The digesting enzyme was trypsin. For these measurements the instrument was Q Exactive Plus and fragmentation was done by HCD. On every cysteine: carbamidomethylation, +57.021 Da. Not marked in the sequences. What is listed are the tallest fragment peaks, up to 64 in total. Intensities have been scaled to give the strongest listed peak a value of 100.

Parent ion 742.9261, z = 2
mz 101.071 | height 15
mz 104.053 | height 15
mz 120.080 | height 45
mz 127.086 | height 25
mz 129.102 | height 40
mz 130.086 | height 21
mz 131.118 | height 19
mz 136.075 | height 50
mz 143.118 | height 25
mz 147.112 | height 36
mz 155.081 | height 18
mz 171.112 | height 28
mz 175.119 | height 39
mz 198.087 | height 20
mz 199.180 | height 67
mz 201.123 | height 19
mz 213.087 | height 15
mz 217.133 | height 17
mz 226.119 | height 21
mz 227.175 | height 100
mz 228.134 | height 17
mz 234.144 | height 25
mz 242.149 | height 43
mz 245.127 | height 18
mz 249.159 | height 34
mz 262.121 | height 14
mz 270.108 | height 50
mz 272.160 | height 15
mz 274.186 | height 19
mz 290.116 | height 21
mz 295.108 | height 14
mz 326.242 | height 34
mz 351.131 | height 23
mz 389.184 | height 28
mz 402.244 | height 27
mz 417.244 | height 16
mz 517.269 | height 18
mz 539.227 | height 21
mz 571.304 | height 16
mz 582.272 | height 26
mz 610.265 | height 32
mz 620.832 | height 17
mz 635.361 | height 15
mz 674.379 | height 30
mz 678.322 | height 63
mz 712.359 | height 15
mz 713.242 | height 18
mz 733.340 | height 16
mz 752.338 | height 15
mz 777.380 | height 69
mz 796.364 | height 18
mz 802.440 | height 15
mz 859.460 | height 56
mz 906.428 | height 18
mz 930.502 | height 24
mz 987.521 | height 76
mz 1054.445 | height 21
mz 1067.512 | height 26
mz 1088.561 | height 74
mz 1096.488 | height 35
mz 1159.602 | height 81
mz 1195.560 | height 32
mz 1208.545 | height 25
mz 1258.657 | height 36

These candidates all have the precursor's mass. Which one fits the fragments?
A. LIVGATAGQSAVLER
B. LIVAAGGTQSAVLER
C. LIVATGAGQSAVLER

LIVATGAGQSAVLER, listed as C. Matches (b and y ions) = 10 for A, 9 for B and 12 for C.

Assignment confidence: confident, 99%
Peak labels: 101.071 -> imm. Q, 175.119 -> y1, 199.180 -> a2, 227.175 -> b2, 272.160 -> int(VAT), 326.242 -> b3, 417.244 -> y3, 571.304 -> y12-H2O++, 620.832 -> y13-H2O++, 674.379 -> y6, 802.440 -> y7, 859.460 -> y8, 930.502 -> y9, 987.521 -> y10, 1088.561 -> y11, 1159.602 -> y12, 1258.657 -> y13